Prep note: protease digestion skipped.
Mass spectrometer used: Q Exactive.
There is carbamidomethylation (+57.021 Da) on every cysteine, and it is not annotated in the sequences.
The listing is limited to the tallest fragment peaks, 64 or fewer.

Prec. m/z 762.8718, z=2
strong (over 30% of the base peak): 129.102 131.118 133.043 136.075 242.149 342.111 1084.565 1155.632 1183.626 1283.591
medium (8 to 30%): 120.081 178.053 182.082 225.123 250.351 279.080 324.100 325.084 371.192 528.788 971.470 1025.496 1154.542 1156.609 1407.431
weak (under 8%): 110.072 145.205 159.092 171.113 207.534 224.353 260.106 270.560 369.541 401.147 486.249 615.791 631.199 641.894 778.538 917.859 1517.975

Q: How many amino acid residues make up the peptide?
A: 12 residues.

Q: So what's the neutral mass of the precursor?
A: The value is 1523.729 Da, the product of (m/z − 1.00728) and 2.

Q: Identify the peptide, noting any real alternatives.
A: LQEESLRDLVCY
Confidence in the match: confident

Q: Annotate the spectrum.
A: 133.043 is C(cam) immonium, 136.075 is Y immonium, 182.082 is y1, 225.123 is b2-NH3, 242.149 is b2, 260.106 is int(VC), 324.100 is y2-H2O, 342.111 is y2, 371.192 is b3, 486.249 is b8++, 971.470 is b8, 1025.496 is y8, 1084.565 is b9, 1154.542 is y9, 1155.632 is a10, 1183.626 is b10, 1283.591 is y10

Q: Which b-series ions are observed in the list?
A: b2, b3, b8, b9 and b10.

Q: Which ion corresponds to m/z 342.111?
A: m/z: 342.111 | Ion: y2 | Description: the last 2 residues (CY), charge 1+